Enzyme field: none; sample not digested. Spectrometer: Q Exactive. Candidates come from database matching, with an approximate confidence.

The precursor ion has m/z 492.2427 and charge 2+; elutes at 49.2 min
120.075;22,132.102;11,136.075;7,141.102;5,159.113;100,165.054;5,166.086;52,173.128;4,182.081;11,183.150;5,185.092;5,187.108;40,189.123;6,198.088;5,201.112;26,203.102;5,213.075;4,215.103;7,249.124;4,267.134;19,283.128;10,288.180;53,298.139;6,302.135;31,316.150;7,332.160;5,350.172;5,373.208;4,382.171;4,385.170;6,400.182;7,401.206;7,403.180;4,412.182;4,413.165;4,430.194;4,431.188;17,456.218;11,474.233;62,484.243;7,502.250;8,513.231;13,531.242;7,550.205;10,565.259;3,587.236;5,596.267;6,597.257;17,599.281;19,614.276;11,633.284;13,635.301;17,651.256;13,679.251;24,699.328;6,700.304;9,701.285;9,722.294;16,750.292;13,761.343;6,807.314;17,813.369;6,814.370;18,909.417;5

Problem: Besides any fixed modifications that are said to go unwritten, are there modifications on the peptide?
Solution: Nope.

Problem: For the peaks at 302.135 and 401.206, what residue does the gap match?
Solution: Gap: 99.071 | Match: valine (V) | Residue mass: 99.068

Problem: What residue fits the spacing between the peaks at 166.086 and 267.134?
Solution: Observed 101.048, residue mass 101.048, matched to threonine (T).

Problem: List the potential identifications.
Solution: SVDVTNTTF
P(correct): 99%

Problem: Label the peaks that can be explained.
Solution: 159.113 = a2, 166.086 = y1, 187.108 = b2, 302.135 = b3, 267.134 = y2, 502.250 = b5, 401.206 = b4, 484.243 = b5-18, 316.150 = int(DVT), 699.328 = b7-18, 298.139 = int(DVT-18), 350.172 = y3-18, 373.208 = a4, 249.124 = y2-18, 430.194 = int(DVTN), 565.259 = y5-18

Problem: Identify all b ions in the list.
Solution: b2, b3, b4 and b5.